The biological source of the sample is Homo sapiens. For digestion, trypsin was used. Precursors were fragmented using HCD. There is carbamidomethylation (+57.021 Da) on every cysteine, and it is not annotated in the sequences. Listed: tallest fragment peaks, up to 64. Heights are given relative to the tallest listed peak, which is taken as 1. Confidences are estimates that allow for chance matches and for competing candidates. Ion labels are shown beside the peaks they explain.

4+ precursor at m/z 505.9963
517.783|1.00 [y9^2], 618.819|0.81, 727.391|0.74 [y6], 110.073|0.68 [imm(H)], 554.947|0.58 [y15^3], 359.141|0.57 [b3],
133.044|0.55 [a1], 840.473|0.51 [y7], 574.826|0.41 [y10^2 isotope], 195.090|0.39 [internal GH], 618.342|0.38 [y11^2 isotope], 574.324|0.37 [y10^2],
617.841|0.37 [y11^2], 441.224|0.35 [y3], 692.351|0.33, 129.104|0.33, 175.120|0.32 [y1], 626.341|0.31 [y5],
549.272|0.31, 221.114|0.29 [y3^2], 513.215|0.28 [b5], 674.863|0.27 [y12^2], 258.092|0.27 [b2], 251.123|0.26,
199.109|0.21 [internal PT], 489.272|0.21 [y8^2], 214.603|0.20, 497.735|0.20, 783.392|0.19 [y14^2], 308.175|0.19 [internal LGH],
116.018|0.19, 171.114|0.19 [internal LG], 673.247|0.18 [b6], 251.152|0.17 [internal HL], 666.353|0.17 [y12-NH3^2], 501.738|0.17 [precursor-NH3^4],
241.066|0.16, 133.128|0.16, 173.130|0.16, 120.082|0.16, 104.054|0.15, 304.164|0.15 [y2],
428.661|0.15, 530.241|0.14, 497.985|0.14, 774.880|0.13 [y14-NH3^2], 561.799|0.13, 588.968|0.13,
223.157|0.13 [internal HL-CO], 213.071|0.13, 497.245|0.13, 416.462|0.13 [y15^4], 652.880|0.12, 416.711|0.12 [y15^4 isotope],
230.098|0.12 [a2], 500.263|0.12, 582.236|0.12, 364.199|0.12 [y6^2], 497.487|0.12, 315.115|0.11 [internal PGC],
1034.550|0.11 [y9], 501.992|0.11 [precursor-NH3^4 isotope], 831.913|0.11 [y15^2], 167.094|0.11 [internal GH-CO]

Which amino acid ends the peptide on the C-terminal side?
R, arginine.

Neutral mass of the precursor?
2019.956 Da; that is (m/z − 1.00728) times 4.

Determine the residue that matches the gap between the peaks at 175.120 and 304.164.
It works out to 129.044, which fits glutamate (E) (residue mass 129.043).

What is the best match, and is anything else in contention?
1. CPTPGCNSLGHLTGKHER | almost certain